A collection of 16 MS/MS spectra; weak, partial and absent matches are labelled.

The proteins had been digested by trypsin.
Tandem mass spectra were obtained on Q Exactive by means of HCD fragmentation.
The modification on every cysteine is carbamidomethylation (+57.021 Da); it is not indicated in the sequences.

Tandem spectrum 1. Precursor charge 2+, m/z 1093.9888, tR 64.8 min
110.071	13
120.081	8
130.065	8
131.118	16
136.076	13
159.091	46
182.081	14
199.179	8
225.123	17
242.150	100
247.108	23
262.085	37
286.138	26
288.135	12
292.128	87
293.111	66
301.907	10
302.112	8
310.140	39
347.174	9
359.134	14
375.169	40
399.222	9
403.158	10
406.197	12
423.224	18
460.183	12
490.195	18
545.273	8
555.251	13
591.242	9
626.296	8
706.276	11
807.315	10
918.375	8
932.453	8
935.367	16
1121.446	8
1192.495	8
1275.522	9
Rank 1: M(ox)NIDTDTQWATWDGILQY, very high, 99%
Molecular formula: C97H139N23O33S | Precursor mass error: +0.2 ppm | Neutral mass: 2185.963 Da
Annotated peaks: y1 (182.081); y2 (310.140); y3 (423.224); b2 (262.085); b3 (375.169); b4 (490.195); b5 (591.242); b6 (706.276); b7 (807.315); b8 (935.367); b9 (1121.446); b10 (1192.495); y2-H2O (292.128); y2-NH3 (293.111); y3-NH3 (406.197); b11-H2O (1275.522); a3 (347.174); int LQ (242.150); int DGI (286.138); int TW (288.135); int WD (302.112); int WDG (359.134); int DGIL (399.222); int TWD (403.158); int TWDG (460.183); immonium Y (136.076); immonium W (159.091)

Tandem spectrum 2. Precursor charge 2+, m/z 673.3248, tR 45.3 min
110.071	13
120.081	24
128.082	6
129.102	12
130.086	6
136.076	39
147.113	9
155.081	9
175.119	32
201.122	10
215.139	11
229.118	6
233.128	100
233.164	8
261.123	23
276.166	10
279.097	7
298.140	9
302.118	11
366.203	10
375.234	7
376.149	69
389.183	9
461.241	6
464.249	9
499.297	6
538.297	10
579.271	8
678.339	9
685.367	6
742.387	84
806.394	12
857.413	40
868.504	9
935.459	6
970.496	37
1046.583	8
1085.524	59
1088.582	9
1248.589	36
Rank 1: PYDLDGFYVTR, very high, 99%
Molecular formula: C63H88N14O19 | Precursor mass error: +0.0 ppm | Neutral mass: 1344.635 Da
Annotated peaks: y1 (175.119); y2 (276.166); y3 (375.234); y4 (538.297); y5 (685.367); y6 (742.387); y7 (857.413); y8 (970.496); y9 (1085.524); y10 (1248.589); b2 (261.123); b3 (376.149); a2 (233.128); int VT (201.122); int DL (229.118); int YD (279.097); immonium F (120.081); immonium Y (136.076)

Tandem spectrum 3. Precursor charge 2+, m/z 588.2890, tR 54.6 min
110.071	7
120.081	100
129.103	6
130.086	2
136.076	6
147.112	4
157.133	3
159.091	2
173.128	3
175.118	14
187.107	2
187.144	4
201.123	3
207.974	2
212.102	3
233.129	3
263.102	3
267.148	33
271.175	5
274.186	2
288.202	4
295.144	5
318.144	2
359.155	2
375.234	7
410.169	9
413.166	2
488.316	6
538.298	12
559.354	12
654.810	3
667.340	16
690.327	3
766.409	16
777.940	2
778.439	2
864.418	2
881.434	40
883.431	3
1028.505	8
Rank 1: FFDVESYLR, very high, 98%
Molecular formula: C56H78N12O16 | Precursor mass error: -2.1 ppm | Neutral mass: 1174.563 Da
Annotated peaks: y1 (175.118); y2 (288.202); y4 (538.298); y5 (667.340); y6 (766.409); y7 (881.434); y8 (1028.505); b2 (295.144); b3 (410.169); y2-NH3 (271.175); a2 (267.148); int FD (263.102); immonium F (120.081); immonium Y (136.076)

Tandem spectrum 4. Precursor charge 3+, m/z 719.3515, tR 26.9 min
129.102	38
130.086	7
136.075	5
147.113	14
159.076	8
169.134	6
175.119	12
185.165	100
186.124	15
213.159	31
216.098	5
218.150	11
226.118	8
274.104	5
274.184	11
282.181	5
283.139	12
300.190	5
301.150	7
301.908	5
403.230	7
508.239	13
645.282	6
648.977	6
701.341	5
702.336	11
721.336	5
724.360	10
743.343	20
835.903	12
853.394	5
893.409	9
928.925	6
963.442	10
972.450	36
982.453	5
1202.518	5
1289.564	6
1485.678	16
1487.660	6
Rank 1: LVSADGKPVSPTEESFSNAAK, carrying a sodium ion in place of a proton (+21.982 Da) at an undetermined site, high, 90%
Neutral mass: 2155.033 Da
Annotated peaks: y1 (147.113); y2 (218.150); y4 (403.230); y7 (724.360); y8 (853.394); y11 (1202.518); y12 (1289.564); y12^2+ (645.282); y14 (1485.678); y14^2+ (743.343); y16^2+ (835.903); y17^2+ (893.409); y18^2+ (928.925); y19^2+ (972.450); b2 (213.159); b3 (300.190); y1-H2O (129.102); y1-NH3 (130.086); y19-H2O^2+ (963.442); b3-H2O (282.181); a2 (185.165); int SA (159.076); int GK (186.124); int SAD (274.104); int DGK (301.150)

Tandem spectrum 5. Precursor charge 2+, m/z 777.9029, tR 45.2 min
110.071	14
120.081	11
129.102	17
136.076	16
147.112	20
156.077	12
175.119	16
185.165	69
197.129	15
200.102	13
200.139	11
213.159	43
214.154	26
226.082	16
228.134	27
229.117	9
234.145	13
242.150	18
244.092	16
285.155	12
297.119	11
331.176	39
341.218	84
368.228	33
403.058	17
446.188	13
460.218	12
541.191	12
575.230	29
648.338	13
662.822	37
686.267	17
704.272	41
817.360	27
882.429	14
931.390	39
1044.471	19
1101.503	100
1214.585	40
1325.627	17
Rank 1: LVQIGLNIEED(-h2o)DSK, low, 45% / LVQIGLNIEEDD(-h2o)SK, low, 45%
Neutral mass: 1553.791 Da
Annotated peaks (best match): y1 (147.112); y2 (234.145); y4 (446.188); y5 (575.230); y6 (704.272); y7 (817.360); y8 (931.390); y10 (1101.503); y11 (1214.585); b2 (213.159); b3 (341.218); y1-H2O (129.102); y6-H2O (686.267); y12-NH3 (1325.627); y12-H2O^2+ (662.822); a2 (185.165); int VQ-CO (200.139); int QI-CO (214.154); int VQ (228.134); int QI (242.150); int GLN (285.155)

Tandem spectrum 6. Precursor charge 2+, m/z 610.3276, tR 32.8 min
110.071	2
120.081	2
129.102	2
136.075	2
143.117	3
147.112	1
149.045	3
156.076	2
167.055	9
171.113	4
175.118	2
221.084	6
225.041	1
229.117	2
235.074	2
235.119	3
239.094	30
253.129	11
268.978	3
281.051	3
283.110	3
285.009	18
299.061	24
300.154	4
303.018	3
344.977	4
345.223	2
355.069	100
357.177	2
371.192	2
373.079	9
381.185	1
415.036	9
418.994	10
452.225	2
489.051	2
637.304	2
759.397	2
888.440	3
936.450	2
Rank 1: VAIDAINAAGAPH, high, 90%
Molecular formula: C53H86N16O17 | Precursor mass error: +4.1 ppm | Neutral mass: 1218.641 Da
Annotated peaks: y1 (156.076); y2 (253.129); y4 (381.185); y5 (452.225); y7 (637.304); y10 (936.450); b2 (171.113); y2-H2O (235.119); a2 (143.117); immonium H (110.071)

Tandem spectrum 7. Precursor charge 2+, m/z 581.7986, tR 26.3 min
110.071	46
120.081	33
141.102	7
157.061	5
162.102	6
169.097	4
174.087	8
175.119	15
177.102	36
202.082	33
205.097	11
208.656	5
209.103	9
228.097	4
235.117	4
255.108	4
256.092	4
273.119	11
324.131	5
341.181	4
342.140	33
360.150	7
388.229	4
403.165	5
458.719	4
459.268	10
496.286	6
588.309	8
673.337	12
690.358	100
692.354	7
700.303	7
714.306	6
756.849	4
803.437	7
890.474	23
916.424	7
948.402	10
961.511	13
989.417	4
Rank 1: NSASIPAAM(diox)LR, high, 85%
Molecular formula: C47H83N15O17S | Precursor mass error: +1.2 ppm | Neutral mass: 1161.583 Da
Annotated peaks: y1 (175.119); y6 (690.358); y7 (803.437); y8 (890.474); y9 (961.511); b2 (202.082); b3 (273.119); b4 (360.150); y6-NH3 (673.337); b3-H2O (255.108); b3-NH3 (256.092); b4-H2O (342.140); a2 (174.087); int PA-CO (141.102); int PA (169.097); int PAAM(diox) (403.165)

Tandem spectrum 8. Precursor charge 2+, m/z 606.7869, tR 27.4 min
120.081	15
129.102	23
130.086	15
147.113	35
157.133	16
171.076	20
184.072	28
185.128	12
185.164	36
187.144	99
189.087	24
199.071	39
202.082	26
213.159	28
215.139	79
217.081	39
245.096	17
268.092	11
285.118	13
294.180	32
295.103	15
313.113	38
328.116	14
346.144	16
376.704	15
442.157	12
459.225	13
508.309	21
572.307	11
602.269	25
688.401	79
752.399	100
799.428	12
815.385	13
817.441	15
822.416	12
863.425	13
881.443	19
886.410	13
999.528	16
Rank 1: GGSEEPM(ox)TLFK at M+1, high, 95%
Molecular formula: C52H82N12O19S | Neutral mass: 1211.559 Da (M+1 peak)
Annotated peaks: y1 (147.113); y2 (294.180); y4 (508.309); y6 (752.399); y6^2+ (376.704); y7 (881.443); b3 (202.082); y1-H2O (129.102); y1-NH3 (130.086); y6-CH4SO (688.401); y7-CH4SO (817.441); y7-H2O (863.425); b3-H2O (184.072); b4-H2O (313.113); b5-H2O (442.157); int PM(ox)T (346.144); int PM(ox)TL (459.225); immonium F (120.081)

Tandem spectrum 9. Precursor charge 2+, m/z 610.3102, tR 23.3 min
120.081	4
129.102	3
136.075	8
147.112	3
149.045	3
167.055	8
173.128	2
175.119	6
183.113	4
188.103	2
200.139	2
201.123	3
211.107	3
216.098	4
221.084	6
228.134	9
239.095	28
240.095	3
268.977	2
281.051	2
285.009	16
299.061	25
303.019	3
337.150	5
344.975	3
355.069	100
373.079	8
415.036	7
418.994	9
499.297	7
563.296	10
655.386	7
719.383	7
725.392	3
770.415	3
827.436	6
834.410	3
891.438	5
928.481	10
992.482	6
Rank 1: INTGDGVGM(ox)ALR, moderate, 75% / INTGDGVGM(ox)AIR, very low, 15%
Neutral mass: 1218.606 Da
Annotated peaks (best match): y1 (175.119); y5 (563.296); y7 (719.383); y8 (834.410); y9 (891.438); y10 (992.482); b2 (228.134); y5-CH4SO (499.297); y7-CH4SO (655.386); y8-CH4SO (770.415); y9-CH4SO (827.436); y10-CH4SO (928.481); b2-NH3 (211.107); a2 (200.139)

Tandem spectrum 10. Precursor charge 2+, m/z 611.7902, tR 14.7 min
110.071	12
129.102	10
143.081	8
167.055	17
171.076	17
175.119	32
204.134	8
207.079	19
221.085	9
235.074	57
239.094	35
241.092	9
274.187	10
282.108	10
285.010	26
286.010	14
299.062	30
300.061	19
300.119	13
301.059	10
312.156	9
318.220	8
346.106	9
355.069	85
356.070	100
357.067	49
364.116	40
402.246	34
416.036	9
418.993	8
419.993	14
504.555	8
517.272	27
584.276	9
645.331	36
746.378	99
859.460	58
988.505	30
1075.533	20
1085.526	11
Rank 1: M(ox)SELTQDQVR, very high, 99%
Molecular formula: C48H83N15O20S | Precursor mass error: -0.1 ppm | Neutral mass: 1221.566 Da
Annotated peaks: y1 (175.119); y2 (274.187); y3 (402.246); y4 (517.272); y5 (645.331); y6 (746.378); y7 (859.460); y8 (988.505); y9 (1075.533); b2 (235.074); b3 (364.116); b2-CH4SO (171.076); b3-CH4SO (300.119); b3-H2O (346.106); a2 (207.079)

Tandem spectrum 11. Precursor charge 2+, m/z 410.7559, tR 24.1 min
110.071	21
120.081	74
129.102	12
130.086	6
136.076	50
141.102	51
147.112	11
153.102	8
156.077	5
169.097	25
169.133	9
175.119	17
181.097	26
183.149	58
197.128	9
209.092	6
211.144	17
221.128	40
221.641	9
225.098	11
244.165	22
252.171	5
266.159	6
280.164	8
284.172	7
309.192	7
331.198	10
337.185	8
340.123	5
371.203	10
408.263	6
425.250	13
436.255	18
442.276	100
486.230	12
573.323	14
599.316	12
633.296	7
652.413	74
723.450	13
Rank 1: PAPIPVAR, high, 95%
Molecular formula: C38H65N11O9 | Precursor mass error: +0.7 ppm | Neutral mass: 819.497 Da
Annotated peaks: y1 (175.119); y4 (442.276); y4^2+ (221.641); y6 (652.413); y7 (723.450); b2 (169.097); y4-NH3 (425.250); a2 (141.102)

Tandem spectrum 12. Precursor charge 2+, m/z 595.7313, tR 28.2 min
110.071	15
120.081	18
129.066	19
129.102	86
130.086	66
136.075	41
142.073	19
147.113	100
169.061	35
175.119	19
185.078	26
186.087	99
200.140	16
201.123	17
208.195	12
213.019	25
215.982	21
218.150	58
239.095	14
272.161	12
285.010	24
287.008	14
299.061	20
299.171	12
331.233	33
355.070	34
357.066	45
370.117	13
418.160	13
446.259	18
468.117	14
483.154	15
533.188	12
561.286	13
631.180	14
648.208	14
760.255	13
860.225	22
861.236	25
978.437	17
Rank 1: GQIDYDDLAK plus an iron(III) ion in place of three protons (+52.911 Da), site not determined, high, 90%
Neutral mass: 1189.448 Da
Annotated peaks: y1 (147.113); y2 (218.150); y3 (331.233); y4 (446.259); y5 (561.286); b2 (186.087); b3 (299.171); b7 (860.225); y1-H2O (129.102); y1-NH3 (130.086); y2-H2O (200.140); y2-NH3 (201.123); b2-NH3 (169.061); immonium Y (136.075)

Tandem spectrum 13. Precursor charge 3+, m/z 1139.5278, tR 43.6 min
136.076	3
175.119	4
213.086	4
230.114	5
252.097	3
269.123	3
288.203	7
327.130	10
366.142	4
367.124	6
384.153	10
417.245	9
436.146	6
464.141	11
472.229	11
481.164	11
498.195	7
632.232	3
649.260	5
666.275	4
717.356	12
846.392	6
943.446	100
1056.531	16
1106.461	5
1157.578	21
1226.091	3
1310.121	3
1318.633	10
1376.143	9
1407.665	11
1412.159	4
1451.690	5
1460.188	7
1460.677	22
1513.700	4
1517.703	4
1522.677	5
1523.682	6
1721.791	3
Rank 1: NGPDNPAN(deam)GERPLYQAAQDSYTLPEGQDELR, high, 95%
Molecular formula: C144H218N42O55 | Precursor mass error: +1.8 ppm | Neutral mass: 3415.562 Da
Annotated peaks: y1 (175.119); y2 (288.203); y3 (417.245); y6 (717.356); y7 (846.392); y8 (943.446); y8^2+ (472.229); y9 (1056.531); y10 (1157.578); y12 (1407.665); y15 (1721.791); y23^2+ (1318.633); y24^2+ (1376.143); y26^2+ (1460.188); b3 (269.123); b4 (384.153); b5 (498.195); b7 (666.275); y23-NH3^2+ (1310.121); y26-NH3^2+ (1451.690); b3-NH3 (252.097); b4-H2O (366.142); b4-NH3 (367.124); b5-NH3 (481.164); b7-NH3 (649.260); b11-NH3 (1106.461); int PD (213.086); int PDN (327.130); immonium Y (136.076); y26^2+ isotope (1460.677)

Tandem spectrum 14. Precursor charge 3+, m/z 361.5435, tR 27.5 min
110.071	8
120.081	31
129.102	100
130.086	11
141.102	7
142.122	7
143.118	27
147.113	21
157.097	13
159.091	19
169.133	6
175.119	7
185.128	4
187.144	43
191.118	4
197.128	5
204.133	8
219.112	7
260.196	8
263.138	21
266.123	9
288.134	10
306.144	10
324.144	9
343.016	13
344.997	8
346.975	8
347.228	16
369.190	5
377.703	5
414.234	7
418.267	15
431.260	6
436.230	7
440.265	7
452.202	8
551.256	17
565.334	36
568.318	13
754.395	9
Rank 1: ITLWHQVGK at M+1, very high, 99%
Molecular formula: C51H80N14O12 | Neutral mass: 1081.609 Da (M+1 peak)
Annotated peaks: y1 (147.113); y2 (204.133); y4 (431.260); y5 (568.318); y6 (754.395); y6^2+ (377.703); y1-H2O (129.102); y1-NH3 (130.086); y4-NH3 (414.234); y6-NH3^2+ (369.190); b2-H2O (197.128); a2 (187.144); int WHQ (452.202); immonium H (110.071); immonium W (159.091)

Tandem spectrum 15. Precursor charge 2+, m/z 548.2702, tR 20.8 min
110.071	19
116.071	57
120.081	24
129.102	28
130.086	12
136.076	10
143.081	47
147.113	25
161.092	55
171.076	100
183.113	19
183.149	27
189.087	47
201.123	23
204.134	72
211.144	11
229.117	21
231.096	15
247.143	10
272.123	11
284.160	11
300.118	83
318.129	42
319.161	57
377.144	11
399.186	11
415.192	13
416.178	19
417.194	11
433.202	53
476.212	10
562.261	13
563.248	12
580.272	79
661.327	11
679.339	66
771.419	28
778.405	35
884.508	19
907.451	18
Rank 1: STEVVFNN(deam)GK, very high, 99%
Molecular formula: C47H74N12O18 | Precursor mass error: +1.3 ppm | Neutral mass: 1094.526 Da
Annotated peaks: y1 (147.113); y2 (204.134); y3 (319.161); y4 (433.202); y5 (580.272); y6 (679.339); y7 (778.405); y8 (907.451); b2 (189.087); b3 (318.129); b4 (417.194); y1-H2O (129.102); y1-NH3 (130.086); y4-H2O (415.192); y4-NH3 (416.178); y5-NH3 (563.248); b2-H2O (171.076); b3-H2O (300.118); b4-H2O (399.186); a2 (161.092); int EV-CO (201.123); int EV (229.117); int TE (231.096); int VF (247.143); int FNN(deam) (377.144); int VFNN(deam) (476.212); immonium F (120.081)

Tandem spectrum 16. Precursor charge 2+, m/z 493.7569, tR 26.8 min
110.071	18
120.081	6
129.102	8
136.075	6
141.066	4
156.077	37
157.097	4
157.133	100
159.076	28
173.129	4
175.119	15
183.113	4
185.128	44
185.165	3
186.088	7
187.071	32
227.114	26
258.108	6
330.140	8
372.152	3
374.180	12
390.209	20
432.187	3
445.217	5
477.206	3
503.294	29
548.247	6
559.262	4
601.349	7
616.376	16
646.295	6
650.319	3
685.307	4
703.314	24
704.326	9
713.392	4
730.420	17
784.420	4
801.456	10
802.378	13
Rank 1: AIVGSNAFAH, very high, 99%
Molecular formula: C44H67N13O13 | Precursor mass error: +1.1 ppm | Neutral mass: 985.499 Da
Annotated peaks: y1 (156.077); y2 (227.114); y3 (374.180); y4 (445.217); y5 (559.262); y6 (646.295); y7 (703.314); y8 (802.378); b2 (185.128); y7-H2O (685.307); a2 (157.133); int VG-CO (129.102); int VG (157.097); int NA (186.088); int GSNA (330.140); immonium H (110.071); immonium F (120.081)